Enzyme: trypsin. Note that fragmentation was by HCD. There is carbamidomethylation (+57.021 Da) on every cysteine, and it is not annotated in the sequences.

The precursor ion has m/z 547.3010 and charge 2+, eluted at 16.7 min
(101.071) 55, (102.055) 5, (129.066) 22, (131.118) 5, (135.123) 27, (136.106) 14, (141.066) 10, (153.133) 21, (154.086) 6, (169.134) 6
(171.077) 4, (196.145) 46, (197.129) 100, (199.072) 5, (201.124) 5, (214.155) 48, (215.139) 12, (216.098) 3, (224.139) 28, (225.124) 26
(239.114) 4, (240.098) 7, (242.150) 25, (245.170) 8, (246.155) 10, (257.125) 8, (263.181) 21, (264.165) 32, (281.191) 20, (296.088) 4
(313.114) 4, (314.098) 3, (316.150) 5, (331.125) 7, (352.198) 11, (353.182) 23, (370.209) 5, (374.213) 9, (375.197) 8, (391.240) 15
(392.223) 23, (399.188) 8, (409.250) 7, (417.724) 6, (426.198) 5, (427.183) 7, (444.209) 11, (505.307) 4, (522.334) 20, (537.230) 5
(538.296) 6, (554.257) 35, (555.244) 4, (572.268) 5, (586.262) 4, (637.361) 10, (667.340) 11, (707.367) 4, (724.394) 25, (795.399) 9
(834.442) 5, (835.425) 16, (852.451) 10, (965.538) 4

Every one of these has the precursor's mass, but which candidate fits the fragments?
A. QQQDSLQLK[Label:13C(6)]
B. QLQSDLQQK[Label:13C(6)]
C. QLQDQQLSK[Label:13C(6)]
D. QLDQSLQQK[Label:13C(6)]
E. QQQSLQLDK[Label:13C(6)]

QLQSDLQQK[Label:13C(6)], listed as B.

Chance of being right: 99%
Peak annotations:
101.071 → a1
214.155 → a2
554.257 → b5-H2O
264.165 → y2-NH3
224.139 → b2-H2O
135.123 → y1-H2O
225.124 → b2-NH3
724.394 → y6
242.150 → b2
353.182 → b3-NH3
392.223 → y3-NH3
263.181 → y2-H2O
153.133 → y1
281.191 → y2
522.334 → y4
835.425 → y7-NH3
391.240 → y3-H2O
136.106 → y1-NH3
444.209 → int. LQSD
352.198 → b3-H2O
667.340 → b6-H2O
637.361 → y5
852.451 → y7
795.399 → b7-H2O
257.125 → int. QQ
409.250 → y3
331.125 → int. QSD
538.296 → precursor-H2O^2
417.724 → y7-H2O^2
834.442 → y7-H2O
572.268 → b5
370.209 → b3
316.150 → int. SDL
505.307 → y4-NH3
313.114 → int. QSD-H2O
555.244 → b5-NH3
707.367 → y6-NH3
965.538 → y8
216.098 → int. QS